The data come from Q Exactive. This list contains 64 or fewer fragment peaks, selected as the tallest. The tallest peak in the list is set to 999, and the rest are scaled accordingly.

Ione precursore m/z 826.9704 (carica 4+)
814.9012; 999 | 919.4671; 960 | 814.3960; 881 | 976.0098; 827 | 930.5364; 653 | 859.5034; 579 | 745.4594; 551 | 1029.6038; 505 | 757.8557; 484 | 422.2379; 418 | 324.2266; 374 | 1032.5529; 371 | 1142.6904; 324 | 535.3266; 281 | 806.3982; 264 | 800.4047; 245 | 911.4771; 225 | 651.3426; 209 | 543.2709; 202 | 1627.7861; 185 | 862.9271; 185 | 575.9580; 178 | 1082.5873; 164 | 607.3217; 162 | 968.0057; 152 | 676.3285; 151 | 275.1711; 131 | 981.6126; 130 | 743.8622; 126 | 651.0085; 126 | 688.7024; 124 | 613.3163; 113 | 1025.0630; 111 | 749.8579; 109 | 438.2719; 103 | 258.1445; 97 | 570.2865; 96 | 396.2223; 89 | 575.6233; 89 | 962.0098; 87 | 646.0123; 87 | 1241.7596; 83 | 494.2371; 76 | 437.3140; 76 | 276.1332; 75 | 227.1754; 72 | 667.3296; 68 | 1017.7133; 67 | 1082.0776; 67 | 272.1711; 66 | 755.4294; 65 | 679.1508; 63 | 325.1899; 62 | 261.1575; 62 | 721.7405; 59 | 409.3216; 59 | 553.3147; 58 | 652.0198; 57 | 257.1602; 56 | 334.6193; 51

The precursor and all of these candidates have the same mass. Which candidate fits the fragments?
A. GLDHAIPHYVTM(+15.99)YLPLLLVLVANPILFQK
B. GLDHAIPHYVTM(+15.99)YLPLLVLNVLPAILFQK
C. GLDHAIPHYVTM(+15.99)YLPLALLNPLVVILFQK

GLDHAIPHYVTM(+15.99)YLPLLLVLVANPILFQK, choice A.

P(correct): 99%
Assignments: 227.1754 LL internal, 257.1602 y2-H2O, 258.1445 a3, 261.1575 LF internal, 275.1711 y2, 276.1332 FQ internal, 324.2266 LPL internal, 325.1899 NPI internal, 396.2223 ANPI internal, 422.2379 y3, 437.3140 LPLL internal, 438.2719 NPIL internal, 494.2371 b5, 535.3266 y4, 543.2709 b14+++, 575.6233 b15+++, 575.9580 b15+++ isotope, 607.3217 b6, 613.3163 b16+++, 651.0085 b17+++, 651.3426 b17+++ isotope, 667.3296 b12-H2O++, 676.3285 b12++, 688.7024 b18+++, 721.7405 b19+++, 745.4594 y6, 757.8557 b13++, 814.3960 b14++, 814.9012 b14++ isotope, 859.5034 y7, 862.9271 b15++, 919.4671 b16++, 930.5364 y8, 976.0098 b17++, 1029.6038 y9, 1032.5529 b18++, 1082.0776 b19++, 1082.5873 b19++ isotope, 1142.6904 y10, 1241.7596 y11, 1627.7861 b14